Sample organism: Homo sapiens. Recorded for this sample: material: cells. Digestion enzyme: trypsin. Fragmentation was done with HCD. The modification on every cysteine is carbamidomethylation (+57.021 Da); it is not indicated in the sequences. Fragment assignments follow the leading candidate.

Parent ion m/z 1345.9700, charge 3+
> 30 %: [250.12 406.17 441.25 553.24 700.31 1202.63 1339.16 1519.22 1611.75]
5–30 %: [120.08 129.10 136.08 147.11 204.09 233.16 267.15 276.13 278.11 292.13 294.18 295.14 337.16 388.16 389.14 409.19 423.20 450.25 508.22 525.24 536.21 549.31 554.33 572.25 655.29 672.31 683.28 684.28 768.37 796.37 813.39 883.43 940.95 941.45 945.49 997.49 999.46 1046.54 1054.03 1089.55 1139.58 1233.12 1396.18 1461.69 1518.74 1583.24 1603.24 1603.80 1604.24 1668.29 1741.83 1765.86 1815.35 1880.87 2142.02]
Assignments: 406.17 (b3), 553.24 (b4), 1611.75 (y28++), 1339.16 (y23++), 700.31 (b5), 441.25 (y3), 1202.63 (y10), 250.12 (a2), 120.08 (immonium F), 945.49 (y7), 683.28 (b5-NH3), 278.11 (b2), 1233.12 (y21++), 796.37 (b6-NH3), 1765.86 (y14), 1668.29 (y29++), 136.08 (immonium Y), 813.39 (b6), 883.43 (y14++), 276.13 (int QF), 1396.18 (y24++), 295.14 (int FF), 536.21 (b4-NH3), 389.14 (b3-NH3), 423.20 (int QFF), 941.45 (y15++ isotope), 292.13 (int YQ), 1089.55 (y18++), 554.33 (y4), 294.18 (y2), 1046.54 (y8), 1741.83 (y30++), 1461.69 (y25++), 997.49 (y16++), 1815.35 (y31++), 147.11 (y1), 388.16 (b3-H2O), 1603.24 (y28-NH3++), 129.10 (y1-H2O), 1880.87 (y15), 999.46 (b8), 1054.03 (y17++), 525.24 (a4), 267.15 (int FF-CO), 940.95 (y15++), 1583.24 (y27++)
Putative peptide: NYQFFIGENMNPDGMVALLDYREDGVTPYMIFFK at M+1
Reliability: strong, 90%
Chemical formula: C186H268N42O53S3
Theoretical neutral mass: 4033.8729 Da
Bonds covered: 23 of 33
Protein match: Translationally-controlled tumor protein (TPT1, P13693)
Organism: Homo sapiens
Precursor neutral mass: 4034.888 Da (M+1 peak)